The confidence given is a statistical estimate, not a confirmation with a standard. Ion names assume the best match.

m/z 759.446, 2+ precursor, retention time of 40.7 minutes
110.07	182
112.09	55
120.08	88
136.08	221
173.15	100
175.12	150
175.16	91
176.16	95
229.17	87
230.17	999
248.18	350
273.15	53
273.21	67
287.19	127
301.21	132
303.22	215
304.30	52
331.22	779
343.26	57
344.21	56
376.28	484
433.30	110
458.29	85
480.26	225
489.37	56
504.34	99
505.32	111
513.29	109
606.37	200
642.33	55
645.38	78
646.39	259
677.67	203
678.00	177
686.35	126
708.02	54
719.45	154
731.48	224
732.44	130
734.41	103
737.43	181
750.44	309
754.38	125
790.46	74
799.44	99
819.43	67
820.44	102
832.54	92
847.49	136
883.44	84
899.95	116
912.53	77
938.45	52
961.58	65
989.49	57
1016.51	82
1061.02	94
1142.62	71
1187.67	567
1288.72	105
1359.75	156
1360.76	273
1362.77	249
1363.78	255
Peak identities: 376.28 -> y1; 505.32 -> y2; 606.37 -> y3; 719.45 -> y4; 832.54 -> y5; 961.58 -> y6; 1187.67 -> y8; 331.22 -> b1; 686.35 -> b4; 799.44 -> b5; 912.53 -> b6; 1142.62 -> b8; 303.22 -> a1; 750.44 -> precursor-H2O++; 230.17 -> whole tag
Interpretation: [TMT6plex]-TPEEILTEK[TMT6plex]
Certainty: high, 99%
Monoisotopic mass: 1516.8754 Da | Observed mass: 1516.877 Da | Stretches of unproven order: P2-E3

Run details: The sample material stems from Rattus norvegicus. Sample conditions: material: adenohypophysis; multiplexed conditions: negative control and GnRH (gonadorelin) treated. Proteolysis was carried out with trypsin. Fragmentation by HCD; spectra measured on Q Exactive HF.